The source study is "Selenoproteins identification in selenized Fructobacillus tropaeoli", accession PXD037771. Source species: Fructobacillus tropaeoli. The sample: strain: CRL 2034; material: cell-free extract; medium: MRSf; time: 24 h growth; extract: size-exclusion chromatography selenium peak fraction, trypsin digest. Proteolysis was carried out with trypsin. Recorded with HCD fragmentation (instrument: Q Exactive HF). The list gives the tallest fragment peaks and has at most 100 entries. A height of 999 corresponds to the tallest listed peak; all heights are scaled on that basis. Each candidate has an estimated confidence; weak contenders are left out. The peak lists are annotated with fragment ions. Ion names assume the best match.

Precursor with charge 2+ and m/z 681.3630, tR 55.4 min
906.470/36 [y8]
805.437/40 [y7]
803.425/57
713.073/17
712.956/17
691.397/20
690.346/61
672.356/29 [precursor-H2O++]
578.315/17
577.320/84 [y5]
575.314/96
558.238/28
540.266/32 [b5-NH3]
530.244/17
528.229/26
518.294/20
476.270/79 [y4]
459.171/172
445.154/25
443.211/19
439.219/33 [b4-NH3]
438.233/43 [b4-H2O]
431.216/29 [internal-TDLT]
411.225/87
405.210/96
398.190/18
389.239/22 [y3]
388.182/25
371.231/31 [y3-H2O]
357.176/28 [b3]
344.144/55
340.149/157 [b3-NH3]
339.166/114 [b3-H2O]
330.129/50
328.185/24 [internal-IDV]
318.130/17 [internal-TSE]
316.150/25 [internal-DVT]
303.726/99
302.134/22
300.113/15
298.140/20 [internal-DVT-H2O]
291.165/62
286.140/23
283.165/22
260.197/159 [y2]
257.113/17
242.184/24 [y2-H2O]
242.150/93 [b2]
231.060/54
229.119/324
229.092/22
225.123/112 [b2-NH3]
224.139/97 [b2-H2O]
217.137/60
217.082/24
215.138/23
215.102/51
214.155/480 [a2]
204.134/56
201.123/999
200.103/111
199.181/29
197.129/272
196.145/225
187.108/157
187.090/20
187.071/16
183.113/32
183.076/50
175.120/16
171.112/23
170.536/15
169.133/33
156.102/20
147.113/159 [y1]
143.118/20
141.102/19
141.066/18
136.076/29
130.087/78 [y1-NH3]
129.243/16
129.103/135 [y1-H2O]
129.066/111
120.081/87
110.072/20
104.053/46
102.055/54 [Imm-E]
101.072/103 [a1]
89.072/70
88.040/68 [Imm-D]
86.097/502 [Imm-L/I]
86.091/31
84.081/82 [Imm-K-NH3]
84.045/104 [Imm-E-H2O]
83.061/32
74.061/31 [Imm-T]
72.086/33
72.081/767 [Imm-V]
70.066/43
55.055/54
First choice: QIDVTDLTSELK
Confidence: 99%
PTMs: none
Molecular formula: C58H100N14O23
Calculated monoisotopic mass: 1360.7086 Da
Precursor error: +2.1 ppm
Observed mass: 1360.711 Da
Peptide ends: one end was not made by the enzyme
Residues the ladder does not order: Q1-I2, D6-L7